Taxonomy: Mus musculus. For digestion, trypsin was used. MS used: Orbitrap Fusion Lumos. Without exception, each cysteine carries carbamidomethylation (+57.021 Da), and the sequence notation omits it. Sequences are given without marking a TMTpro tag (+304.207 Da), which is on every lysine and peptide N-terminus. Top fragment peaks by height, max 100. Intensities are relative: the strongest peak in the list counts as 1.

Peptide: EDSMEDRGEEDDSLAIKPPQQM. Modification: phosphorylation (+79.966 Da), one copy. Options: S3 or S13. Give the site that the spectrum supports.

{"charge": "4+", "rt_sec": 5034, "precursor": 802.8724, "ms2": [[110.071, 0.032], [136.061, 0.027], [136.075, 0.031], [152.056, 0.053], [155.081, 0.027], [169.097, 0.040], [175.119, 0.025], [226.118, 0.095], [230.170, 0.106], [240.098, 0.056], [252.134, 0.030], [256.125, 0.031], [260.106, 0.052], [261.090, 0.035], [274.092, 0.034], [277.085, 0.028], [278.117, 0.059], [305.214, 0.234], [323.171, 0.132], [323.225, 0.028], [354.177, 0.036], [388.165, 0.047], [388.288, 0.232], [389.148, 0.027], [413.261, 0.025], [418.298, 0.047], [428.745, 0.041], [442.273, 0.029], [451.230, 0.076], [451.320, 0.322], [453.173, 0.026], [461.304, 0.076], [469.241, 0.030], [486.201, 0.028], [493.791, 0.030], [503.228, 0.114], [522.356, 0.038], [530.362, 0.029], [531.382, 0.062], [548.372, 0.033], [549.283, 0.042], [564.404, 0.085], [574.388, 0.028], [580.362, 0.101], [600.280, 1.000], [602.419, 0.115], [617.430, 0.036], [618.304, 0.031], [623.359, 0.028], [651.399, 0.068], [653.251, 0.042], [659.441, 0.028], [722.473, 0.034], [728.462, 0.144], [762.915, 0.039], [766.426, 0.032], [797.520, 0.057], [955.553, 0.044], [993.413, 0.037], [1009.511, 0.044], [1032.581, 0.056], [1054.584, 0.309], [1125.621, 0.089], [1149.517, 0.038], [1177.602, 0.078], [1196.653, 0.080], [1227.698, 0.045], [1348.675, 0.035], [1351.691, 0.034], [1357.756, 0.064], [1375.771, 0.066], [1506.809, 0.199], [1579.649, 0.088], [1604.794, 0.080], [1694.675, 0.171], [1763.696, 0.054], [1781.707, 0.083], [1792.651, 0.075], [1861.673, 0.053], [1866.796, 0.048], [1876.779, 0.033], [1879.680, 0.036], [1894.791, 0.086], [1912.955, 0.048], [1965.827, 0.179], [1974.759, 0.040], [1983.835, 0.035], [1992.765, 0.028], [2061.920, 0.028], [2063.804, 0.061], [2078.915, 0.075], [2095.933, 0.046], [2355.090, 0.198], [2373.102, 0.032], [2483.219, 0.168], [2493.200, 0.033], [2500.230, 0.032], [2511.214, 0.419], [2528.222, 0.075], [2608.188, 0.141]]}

A fit to y11^2 at 766.426, b12 at 1792.651 and y19 at 2493.200 is obtained with S3 and not with S13. Result: site S3, EDS[Phospho]MEDRGEEDDSLAIKPPQQM.

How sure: very strong, 99%
Assigned peaks: y2-18 at 260.106, y2-17 at 261.090, y2 at 278.117, cleaved tag at 305.214, PPQ internal at 323.171, PQQ internal at 354.177, y3-18 at 388.165, y3-17 at 389.148, PPQQ internal at 451.230, y4-17 at 486.201, y4 at 503.228, b2 at 549.283, y5 at 600.280, AIK internal at 617.430, b3-98 at 618.304, y11^2 at 766.426, b6-98 at 993.413, y6 at 1032.581, b7-98 at 1149.517, b11-98 at 1579.649, b12-98 at 1694.675, b13-98 at 1781.707, b12 at 1792.651, b13-18 at 1861.673, b13 at 1879.680, b14-98 at 1894.791, b15-98 at 1965.827, b14-18 at 1974.759, b14 at 1992.765, b15 at 2063.804, b16-98 at 2078.915, y19 at 2493.200, b17-98 at 2511.214